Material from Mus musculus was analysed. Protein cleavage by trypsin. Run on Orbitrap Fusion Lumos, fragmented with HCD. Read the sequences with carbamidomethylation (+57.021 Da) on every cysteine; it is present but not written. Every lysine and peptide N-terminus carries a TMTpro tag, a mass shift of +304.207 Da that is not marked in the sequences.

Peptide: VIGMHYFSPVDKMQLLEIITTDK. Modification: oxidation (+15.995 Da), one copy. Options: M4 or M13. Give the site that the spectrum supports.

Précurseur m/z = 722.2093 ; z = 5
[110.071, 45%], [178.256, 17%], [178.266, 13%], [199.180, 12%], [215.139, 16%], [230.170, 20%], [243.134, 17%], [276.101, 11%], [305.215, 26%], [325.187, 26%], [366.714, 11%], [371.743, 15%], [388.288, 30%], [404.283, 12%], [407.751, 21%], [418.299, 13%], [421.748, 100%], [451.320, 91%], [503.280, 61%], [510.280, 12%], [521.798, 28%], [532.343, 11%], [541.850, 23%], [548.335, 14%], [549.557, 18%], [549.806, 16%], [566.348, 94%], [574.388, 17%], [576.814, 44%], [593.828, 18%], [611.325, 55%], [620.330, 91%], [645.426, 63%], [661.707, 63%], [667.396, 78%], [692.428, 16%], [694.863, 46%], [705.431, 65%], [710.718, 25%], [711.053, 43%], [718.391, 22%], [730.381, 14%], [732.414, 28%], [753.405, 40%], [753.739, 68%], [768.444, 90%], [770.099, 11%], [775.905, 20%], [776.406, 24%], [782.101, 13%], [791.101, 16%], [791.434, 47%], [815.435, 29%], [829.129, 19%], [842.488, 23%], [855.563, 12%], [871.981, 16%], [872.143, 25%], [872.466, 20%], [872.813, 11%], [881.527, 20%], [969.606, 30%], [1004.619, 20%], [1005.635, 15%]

The modification is on M13: VIGMHYFSPVDKM[Oxidation]QLLEIITTDK. Agreement with b5^2 at 421.748, b8^2 at 620.330 and b4 at 705.431 is found for M13 but not for M4.

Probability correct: 0.99
Annotated peaks: 110.071 imm. H; 215.139 IT internal; 243.134 LE internal; 276.101 M[Oxidation]Q internal; 305.215 tag ion; 404.283 b1; 421.748 b5^2; 451.320 y1; 503.280 b6^2; 548.335 y2-H2O; 566.348 y2; 574.388 b3; 576.814 b7^2; 611.325 b8-H2O^2; 620.330 b8^2; 661.707 b12^3; 667.396 y3; 705.431 b4; 710.718 b13^3; 711.053 b13^3+i; 718.391 b10^2; 753.405 b14^3; 753.739 b14^3+i; 768.444 y4; 775.905 b11^2; 776.406 b11^2+i; 791.101 b15^3; 842.488 b5; 881.527 y5